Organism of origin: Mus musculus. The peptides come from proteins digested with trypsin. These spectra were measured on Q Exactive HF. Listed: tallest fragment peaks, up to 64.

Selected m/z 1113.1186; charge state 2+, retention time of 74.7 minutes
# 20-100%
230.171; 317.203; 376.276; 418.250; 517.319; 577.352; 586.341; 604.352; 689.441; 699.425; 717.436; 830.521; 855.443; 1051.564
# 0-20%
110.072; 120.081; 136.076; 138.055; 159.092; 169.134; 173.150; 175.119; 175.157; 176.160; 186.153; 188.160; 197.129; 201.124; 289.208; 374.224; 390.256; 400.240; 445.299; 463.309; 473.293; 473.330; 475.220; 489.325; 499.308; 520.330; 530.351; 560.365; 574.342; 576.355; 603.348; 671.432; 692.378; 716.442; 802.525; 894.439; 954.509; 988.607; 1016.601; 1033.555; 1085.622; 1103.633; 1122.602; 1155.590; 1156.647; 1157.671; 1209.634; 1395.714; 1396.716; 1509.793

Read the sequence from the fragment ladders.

Precursor m/z 1113.1186 at 2+ works out to 2224.223 Da neutral mass.

Start at 19.018 (water plus a proton) and follow the y series from the C-terminus:
y1 376.276: +357.258 = K(+229.16)
y2 463.309: +87.033 = S
y3 520.330: +57.021 = G
y4 577.352: +57.022 = G
y5 692.378: +115.026 = D
y6 855.443: +163.065 = Y
y7 954.509: +99.066 = V
y8 1051.564: +97.055 = P
y9 1122.602: +71.038 = A
y10 1209.634: +87.032 = S
y11 1395.714: +186.080 = W
Remainder from the last y ion to MH+: 829.52 = a gap (residues unknown)

The b ladder begins at 1.007 (a proton) and is read from the N-terminus:
b1 317.203: +316.196 = S with the terminal +229.16
b2 418.250: +101.047 = T
b3 517.319: +99.069 = V
b4 604.352: +87.033 = S
b5 717.436: +113.084 = L/I
b6 830.521: +113.085 = L/I
b7 1016.601: +186.080 = W
b8 1103.633: +87.032 = S

Assigned peptide (+229.16)-STVSLIWSAPVYDGGSK(+229.16), theoretical mass 2224.215 Da. These steps cannot tell L from I.

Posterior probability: 0.99
Identified fragments: {"136.076": "Imm-Y", "159.092": "Imm-W", "169.134": "int PV-CO", "197.129": "int PV", "201.124": "int TV", "230.171": "intact tag", "289.208": "a1", "317.203": "b1", "376.276": "y1", "390.256": "a2", "400.240": "b2-H2O", "418.250": "b2", "445.299": "y2-H2O", "463.309": "y2", "475.220": "int PVYD", "489.325": "a3", "499.308": "b3-H2O", "517.319": "b3", "520.330": "y3", "576.355": "a4", "577.352": "y4", "586.341": "b4-H2O", "604.352": "b4", "689.441": "a5", "692.378": "y5", "699.425": "b5-H2O", "717.436": "b5", "802.525": "a6", "830.521": "b6", "855.443": "y6", "954.509": "y7", "988.607": "a7", "1016.601": "b7", "1033.555": "y8-H2O", "1051.564": "y8", "1085.622": "b8-H2O", "1103.633": "b8", "1122.602": "y9", "1209.634": "y10", "1395.714": "y11", "1396.716": "y11 isotope"}